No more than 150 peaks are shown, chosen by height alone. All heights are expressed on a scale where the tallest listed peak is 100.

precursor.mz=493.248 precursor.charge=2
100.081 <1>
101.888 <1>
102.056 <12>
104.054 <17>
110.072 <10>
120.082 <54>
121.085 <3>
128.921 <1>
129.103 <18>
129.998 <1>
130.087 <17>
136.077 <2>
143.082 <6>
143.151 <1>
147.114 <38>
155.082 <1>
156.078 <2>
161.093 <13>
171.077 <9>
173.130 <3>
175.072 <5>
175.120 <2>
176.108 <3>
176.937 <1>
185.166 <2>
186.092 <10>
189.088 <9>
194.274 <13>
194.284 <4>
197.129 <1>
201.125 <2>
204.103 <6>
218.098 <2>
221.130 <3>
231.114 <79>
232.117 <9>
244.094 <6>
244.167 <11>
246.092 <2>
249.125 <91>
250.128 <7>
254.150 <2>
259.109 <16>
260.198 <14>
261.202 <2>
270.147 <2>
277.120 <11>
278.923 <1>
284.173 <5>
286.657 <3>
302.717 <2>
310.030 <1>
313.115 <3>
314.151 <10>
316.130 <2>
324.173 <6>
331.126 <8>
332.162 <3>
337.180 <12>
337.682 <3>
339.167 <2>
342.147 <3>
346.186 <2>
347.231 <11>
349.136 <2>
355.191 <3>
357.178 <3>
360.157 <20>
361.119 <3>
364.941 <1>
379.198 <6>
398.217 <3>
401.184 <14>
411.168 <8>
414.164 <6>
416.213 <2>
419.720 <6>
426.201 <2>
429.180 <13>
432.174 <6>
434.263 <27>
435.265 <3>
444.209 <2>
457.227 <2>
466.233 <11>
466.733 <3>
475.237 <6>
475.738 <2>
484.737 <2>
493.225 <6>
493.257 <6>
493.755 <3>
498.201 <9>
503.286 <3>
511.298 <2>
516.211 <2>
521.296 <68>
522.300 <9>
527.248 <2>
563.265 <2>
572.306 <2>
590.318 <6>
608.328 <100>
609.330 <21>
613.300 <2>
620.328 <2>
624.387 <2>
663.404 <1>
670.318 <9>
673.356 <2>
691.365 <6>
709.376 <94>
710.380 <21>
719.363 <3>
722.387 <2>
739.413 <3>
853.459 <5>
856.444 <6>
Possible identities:
- Q[Deamidated]FTSSSSIK (prob. 0.99)
Calculated monoisotopic mass: 984.4764 Da
Source protein: Keratin, type I cytoskeletal 17 (KRT17, Q04695)
Location: 7-15
Precursor neutral mass: 984.481 Da
Residues whose order the peaks leave open: none
Peak labels:
| m/z | ion |
|---|---|
| 102.056 | a1 |
| 120.082 | imm F |
| 121.085 | imm F iso1 |
| 129.103 | y1-H2O |
| 130.087 | y1-NH3 |
| 147.114 | y1 |
| 161.093 | internal TS-CO |
| 171.077 | internal TS-H2O |
| 173.130 | internal SI-CO |
| 175.072 | internal SS |
| 189.088 | internal TS |
| 201.125 | internal SI |
| 249.125 | a2 |
| 250.128 | a2 iso1 |
| 259.109 | b2-H2O |
| 260.198 | y2 |
| 261.202 | y2 iso1 |
| 277.120 | b2 |
| 346.186 | y7-H2O^2+ |
| 347.231 | y3 |
| 349.136 | internal SSSS |
| 355.191 | y7^2+ |
| 360.157 | b3-H2O |
| 419.720 | y8-H2O^2+ |
| 434.263 | y4 |
| 435.265 | y4 iso1 |
| 484.737 | precursor-NH3^2+ |
| 503.286 | y5-H2O |
| 521.296 | y5 |
| 522.300 | y5 iso1 |
| 590.318 | y6-H2O |
| 608.328 | y6 |
| 609.330 | y6 iso1 |
| 691.365 | y7-H2O |
| 709.376 | y7 |
| 710.380 | y7 iso1 |
| 856.444 | y8 |

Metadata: The sample is from Homo sapiens. The sample: material: saliva; clinical group: healthy. The peptides come from proteins digested with trypsin. Peptides were fragmented with HCD.